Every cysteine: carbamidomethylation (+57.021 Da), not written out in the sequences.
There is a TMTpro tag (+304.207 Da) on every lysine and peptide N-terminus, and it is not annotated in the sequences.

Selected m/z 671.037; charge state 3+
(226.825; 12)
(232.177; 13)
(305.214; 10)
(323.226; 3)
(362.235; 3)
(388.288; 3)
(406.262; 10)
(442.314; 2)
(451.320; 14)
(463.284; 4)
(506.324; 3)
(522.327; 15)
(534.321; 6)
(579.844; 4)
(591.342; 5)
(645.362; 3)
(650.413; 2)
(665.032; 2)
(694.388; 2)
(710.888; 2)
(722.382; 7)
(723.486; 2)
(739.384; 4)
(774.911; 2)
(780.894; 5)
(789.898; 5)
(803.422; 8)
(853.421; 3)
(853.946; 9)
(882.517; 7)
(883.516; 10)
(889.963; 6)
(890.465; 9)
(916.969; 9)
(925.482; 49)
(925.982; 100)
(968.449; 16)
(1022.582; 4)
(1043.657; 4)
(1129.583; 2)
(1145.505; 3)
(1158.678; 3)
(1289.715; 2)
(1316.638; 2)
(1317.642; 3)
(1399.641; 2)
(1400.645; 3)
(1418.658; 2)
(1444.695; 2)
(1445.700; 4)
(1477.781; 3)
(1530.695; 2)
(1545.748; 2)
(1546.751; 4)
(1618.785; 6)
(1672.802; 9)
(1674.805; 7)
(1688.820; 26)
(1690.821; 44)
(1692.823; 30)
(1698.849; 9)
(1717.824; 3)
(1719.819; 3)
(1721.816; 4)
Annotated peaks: 451.320: y1 +K; 442.314: y2^2+ +K; 1043.657: y3 +C; 522.327: y3^2+; 1158.678: y4 +D; 579.844: y4^2+; 1289.715: y5 +M; 645.362: y5^2+; 710.888: y6^2+ +M; 1477.781: y7 +G; 774.911: y8^2+ +A; 803.422: y9^2+ +G; 406.262: b1 +T; 463.284: b2 +G; 534.321: b3 +A; 591.342: b4 +G; 722.382: b5 +M; 853.421: b6 +M; 968.449: b7 +D; 780.894: b9^2+ +CK; 506.324: a3; 694.388: a5; 665.032: parent-H2O^3+; 305.214: cleaved tag
Best match: TGAGMMDCKK (prob. 0.99)
Molecular formula: C66[13C]21H150N16[15N]6O24S3
Measured neutral mass: 2010.089 Da
Residues the ladder does not order: none

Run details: Digested with trypsin. Instrument used: Orbitrap Fusion Lumos.